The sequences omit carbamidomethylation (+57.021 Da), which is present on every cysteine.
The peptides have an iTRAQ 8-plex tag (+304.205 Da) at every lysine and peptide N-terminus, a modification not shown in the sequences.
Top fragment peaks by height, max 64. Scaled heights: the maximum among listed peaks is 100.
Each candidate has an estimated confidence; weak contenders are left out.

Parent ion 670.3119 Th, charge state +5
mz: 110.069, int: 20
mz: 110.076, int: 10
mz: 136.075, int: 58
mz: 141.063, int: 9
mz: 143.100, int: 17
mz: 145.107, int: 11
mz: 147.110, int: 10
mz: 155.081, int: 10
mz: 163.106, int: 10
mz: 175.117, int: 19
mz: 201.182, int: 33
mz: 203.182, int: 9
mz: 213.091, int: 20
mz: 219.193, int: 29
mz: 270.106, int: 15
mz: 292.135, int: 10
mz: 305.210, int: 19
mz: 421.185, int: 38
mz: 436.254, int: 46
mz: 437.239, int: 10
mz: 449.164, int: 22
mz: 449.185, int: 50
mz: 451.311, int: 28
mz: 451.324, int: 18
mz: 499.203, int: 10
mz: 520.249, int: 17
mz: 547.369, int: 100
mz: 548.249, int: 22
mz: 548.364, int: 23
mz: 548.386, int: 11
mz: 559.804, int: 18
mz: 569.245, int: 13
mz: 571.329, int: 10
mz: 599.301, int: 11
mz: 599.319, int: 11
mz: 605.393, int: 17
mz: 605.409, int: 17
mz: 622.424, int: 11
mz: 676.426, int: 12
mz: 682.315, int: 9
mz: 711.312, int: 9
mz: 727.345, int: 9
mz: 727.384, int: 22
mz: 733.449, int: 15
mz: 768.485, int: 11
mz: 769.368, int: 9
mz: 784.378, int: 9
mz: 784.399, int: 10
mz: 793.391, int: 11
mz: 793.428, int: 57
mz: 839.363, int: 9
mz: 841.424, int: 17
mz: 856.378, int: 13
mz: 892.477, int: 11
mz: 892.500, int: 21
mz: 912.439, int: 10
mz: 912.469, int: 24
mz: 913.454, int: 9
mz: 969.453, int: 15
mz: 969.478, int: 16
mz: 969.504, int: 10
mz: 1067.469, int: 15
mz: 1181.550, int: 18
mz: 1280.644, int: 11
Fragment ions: 451.324 y1 +K; 548.364 y2 +P; 605.393 y3 +G; 676.426 y4 +A; 733.449 y5 +G; 559.804 y10²⁺; 436.254 b1 +M; 599.319 b2 +Y; 727.384 b3 +Q; 784.399 b4 +G; 841.424 b5 +G; 912.469 b6 +A; 969.478 b7 +G; 1181.550 b9 +PD; 1280.644 b10 +V; 571.329 a2; 136.075 Y immonium
Peptide call: MYQGGAGPDVGGAGAGDDDYAPSGGSGAGPK [secure]
Modifications: only the fixed ones
Precursor error: -11.7 ppm
Bond coverage: 15 of 30
Neutral mass: 3346.523 Da
Order taken from the database: P8-D9, G11-A21, P22-S26

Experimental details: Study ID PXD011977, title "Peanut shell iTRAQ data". The biological source of the sample is Arachis hypogaea. Enzyme: trypsin. Tandem mass spectra were obtained on TripleTOF 5600.